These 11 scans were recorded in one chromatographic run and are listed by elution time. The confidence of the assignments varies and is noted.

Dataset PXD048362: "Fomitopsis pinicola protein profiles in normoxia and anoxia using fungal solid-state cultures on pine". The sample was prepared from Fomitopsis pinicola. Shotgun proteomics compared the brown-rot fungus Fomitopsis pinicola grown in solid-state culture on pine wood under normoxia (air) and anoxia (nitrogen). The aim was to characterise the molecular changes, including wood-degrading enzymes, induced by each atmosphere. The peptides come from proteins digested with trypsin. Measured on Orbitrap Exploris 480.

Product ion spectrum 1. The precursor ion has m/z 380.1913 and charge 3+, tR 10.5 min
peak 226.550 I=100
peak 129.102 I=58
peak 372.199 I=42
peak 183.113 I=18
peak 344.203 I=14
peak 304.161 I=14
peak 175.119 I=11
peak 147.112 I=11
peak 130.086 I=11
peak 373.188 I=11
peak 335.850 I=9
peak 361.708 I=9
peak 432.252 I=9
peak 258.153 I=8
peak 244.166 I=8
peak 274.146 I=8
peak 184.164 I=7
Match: unknown
Neutral mass: 1137.552 Da

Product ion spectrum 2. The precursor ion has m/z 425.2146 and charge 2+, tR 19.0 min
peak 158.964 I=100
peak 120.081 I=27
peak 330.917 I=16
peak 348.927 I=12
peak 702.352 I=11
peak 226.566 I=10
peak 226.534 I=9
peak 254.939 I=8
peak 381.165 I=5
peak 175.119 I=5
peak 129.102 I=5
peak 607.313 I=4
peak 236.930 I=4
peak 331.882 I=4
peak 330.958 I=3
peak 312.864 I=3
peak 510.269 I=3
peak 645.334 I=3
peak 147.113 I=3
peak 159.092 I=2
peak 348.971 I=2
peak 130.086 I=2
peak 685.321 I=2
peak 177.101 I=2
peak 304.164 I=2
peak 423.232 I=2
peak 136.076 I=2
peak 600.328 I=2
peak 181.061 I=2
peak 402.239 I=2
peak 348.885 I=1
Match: FGNENIR
Reliability: more likely than not
Neutral mass: 848.415 Da
Assignments:
- 120.081: immonium F
- 702.352: y6
- 175.119: y1
- 645.334: y5
- 685.321: y6-17
- 177.101: a2
- 402.239: y3

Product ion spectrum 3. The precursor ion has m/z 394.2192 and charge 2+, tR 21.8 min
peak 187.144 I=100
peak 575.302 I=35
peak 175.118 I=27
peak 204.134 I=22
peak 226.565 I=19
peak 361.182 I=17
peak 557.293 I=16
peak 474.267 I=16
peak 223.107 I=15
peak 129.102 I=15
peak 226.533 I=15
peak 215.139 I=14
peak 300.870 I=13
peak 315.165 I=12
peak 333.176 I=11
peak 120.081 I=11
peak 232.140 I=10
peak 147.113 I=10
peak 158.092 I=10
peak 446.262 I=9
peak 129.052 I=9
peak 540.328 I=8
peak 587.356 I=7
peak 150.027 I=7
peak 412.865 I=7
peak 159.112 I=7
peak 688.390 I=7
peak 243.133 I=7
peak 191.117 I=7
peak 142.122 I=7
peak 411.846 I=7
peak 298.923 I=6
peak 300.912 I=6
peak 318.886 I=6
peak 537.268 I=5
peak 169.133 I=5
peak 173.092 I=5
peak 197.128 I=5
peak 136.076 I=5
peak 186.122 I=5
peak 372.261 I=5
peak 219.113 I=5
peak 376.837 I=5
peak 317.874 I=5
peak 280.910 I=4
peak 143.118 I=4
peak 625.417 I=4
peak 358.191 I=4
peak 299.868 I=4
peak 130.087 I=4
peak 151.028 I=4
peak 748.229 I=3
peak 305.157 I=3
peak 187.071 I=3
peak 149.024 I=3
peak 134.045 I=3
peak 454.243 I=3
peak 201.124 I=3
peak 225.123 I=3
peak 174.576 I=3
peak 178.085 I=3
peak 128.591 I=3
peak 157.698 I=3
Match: EALIEGR
Reliability: more likely than not
Neutral mass: 786.424 Da
Assignments:
- 175.118: y1
- 361.182: y3
- 474.267: y4
- 232.140: y2
- 158.092: y1-17
- 587.356: y5
- 173.092: a2

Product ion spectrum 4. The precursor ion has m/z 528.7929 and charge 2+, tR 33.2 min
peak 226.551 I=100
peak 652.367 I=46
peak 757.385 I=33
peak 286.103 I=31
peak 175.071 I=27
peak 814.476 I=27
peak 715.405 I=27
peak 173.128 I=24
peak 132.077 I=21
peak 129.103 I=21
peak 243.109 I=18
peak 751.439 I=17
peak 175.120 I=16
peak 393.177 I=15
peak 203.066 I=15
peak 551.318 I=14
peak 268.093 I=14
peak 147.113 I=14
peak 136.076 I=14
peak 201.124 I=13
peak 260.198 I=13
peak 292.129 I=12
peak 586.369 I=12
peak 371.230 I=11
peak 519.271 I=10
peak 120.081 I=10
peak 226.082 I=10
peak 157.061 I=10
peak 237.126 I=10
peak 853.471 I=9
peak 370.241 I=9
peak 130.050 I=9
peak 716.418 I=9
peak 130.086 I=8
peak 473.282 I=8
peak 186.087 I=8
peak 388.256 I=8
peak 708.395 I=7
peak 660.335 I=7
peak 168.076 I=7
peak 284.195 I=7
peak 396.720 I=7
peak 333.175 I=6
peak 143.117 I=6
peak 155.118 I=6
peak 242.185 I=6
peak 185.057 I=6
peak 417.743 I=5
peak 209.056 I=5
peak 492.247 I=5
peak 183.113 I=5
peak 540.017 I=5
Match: NQVEIQGLR
Reliability: highly likely
Bonds covered: 5 of 8
Neutral mass: 1055.571 Da
Assignments:
- 814.476: y7
- 715.405: y6
- 243.109: b2
- 175.120: y1
- 586.369: y5
- 226.082: b2-17
- 473.282: y4

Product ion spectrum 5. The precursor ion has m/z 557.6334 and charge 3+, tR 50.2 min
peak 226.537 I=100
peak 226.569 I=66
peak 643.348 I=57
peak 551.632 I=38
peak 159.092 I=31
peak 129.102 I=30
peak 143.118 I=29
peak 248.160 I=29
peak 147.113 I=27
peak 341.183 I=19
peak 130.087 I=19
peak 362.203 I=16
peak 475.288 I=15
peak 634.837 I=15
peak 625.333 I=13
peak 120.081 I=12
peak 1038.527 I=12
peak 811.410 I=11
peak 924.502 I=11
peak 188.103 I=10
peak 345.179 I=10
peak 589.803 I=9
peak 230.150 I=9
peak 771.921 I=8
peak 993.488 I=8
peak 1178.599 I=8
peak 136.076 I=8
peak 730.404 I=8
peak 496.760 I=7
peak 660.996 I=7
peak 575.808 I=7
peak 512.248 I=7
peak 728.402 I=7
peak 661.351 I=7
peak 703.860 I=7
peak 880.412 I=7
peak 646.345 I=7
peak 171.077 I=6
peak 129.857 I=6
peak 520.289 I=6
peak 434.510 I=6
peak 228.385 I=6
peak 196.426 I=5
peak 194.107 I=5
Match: QSGIPREELWINTK
Reliability: almost certain
Bonds covered: 7 of 13
Neutral mass: 1669.878 Da
Assignments:
- 643.348: y10^2+
- 551.632: precursor-18^3+
- 159.092: immonium W
- 129.102: y1-18
- 248.160: y2
- 147.113: y1
- 130.087: y1-17
- 362.203: y3
- 475.288: y4
- 634.837: y10-17^2+
- 625.333: int(PREEL)
- 811.410: int(PREELW)
- 188.103: a2
- 345.179: y3-17
- 589.803: b10-18^2+
- 230.150: y2-18
- 771.921: y13^2+
- 1178.599: b10-18
- 496.760: b9-18^2+
- 512.248: int(PREE)
- 728.402: y12^2+
- 703.860: b12-17^2+
- 880.412: b8-17
- 646.345: b11-18^2+

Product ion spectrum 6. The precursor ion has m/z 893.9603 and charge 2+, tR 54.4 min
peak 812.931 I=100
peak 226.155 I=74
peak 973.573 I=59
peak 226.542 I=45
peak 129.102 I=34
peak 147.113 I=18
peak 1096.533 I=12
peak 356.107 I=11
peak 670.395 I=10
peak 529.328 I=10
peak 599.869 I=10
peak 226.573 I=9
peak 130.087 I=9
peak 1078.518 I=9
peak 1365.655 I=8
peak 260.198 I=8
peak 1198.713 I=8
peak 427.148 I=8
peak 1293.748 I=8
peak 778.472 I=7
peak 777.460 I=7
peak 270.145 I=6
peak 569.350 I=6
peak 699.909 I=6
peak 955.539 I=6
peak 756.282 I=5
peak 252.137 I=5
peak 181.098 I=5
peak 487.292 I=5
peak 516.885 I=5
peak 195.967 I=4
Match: no peptide assigned
Neutral mass: 1785.906 Da

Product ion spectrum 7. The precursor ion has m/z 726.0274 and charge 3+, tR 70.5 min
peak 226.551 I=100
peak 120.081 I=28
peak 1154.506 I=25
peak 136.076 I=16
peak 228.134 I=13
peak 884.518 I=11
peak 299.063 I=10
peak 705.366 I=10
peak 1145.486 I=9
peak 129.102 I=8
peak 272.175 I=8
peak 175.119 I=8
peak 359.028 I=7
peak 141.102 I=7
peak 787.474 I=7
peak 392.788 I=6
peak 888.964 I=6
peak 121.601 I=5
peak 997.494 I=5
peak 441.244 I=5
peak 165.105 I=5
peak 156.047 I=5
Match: no peptide assigned
Neutral mass: 2175.060 Da

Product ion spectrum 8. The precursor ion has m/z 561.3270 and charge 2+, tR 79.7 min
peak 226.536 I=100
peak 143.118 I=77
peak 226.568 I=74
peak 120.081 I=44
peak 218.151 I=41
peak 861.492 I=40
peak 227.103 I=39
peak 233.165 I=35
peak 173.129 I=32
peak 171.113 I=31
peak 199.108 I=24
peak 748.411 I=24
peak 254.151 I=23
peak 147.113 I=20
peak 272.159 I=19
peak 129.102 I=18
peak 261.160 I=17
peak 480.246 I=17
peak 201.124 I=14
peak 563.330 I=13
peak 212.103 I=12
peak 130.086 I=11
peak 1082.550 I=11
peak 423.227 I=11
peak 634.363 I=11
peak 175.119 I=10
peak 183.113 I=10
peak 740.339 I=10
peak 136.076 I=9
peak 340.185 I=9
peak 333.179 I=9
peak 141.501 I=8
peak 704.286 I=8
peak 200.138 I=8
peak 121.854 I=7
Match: IFLNAAGFLR
Reliability: highly likely
Bonds covered: 5 of 9
Neutral mass: 1120.639 Da
Assignments:
- 120.081: immonium F
- 861.492: y8
- 233.165: a2
- 748.411: y7
- 261.160: b2
- 563.330: y5
- 634.363: y6
- 175.119: y1

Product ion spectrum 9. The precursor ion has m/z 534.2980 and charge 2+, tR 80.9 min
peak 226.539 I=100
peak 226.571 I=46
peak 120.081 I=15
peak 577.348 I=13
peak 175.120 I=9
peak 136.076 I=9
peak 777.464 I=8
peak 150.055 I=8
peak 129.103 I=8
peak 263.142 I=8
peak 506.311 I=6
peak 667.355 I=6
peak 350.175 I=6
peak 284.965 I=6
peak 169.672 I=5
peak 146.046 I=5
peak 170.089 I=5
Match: unknown
Neutral mass: 1066.581 Da

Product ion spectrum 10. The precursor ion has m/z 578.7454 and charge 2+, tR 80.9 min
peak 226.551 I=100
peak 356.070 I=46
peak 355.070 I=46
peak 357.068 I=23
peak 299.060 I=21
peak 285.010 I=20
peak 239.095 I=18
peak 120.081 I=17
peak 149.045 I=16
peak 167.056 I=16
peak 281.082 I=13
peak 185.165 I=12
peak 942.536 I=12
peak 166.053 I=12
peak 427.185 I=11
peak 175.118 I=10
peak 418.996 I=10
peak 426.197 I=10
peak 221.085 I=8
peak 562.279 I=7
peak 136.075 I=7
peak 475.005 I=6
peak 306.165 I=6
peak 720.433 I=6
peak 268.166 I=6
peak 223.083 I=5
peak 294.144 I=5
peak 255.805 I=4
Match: no reliable match
Neutral mass: 1155.476 Da

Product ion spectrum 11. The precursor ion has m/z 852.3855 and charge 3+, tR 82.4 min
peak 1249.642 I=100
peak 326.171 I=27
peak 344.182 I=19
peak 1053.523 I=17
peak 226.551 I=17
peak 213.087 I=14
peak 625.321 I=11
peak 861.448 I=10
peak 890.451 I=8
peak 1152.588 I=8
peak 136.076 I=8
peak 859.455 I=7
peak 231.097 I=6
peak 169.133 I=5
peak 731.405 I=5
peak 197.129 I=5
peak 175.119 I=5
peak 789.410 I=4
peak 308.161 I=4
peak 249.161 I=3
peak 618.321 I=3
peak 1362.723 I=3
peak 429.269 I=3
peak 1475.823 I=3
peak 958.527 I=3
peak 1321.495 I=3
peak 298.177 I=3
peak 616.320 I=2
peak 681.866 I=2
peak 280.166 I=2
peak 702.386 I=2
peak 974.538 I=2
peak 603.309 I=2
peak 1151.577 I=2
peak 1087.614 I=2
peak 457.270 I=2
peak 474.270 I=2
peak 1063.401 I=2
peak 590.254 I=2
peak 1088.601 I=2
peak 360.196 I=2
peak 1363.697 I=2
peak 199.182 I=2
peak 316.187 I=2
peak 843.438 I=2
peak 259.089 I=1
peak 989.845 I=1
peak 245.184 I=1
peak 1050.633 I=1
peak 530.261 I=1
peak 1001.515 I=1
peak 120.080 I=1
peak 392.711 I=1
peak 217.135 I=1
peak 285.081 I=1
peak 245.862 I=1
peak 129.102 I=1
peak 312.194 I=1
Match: LYPFDTDENDEEEVQLNESIR
Reliability: highly likely
Bonds covered: 5 of 20
Neutral mass: 2554.135 Da
Assignments:
- 136.076: immonium Y
- 859.455: y7
- 731.405: y6
- 175.119: y1
- 249.161: a2
- 618.321: y5
- 958.527: y8
- 120.080: immonium F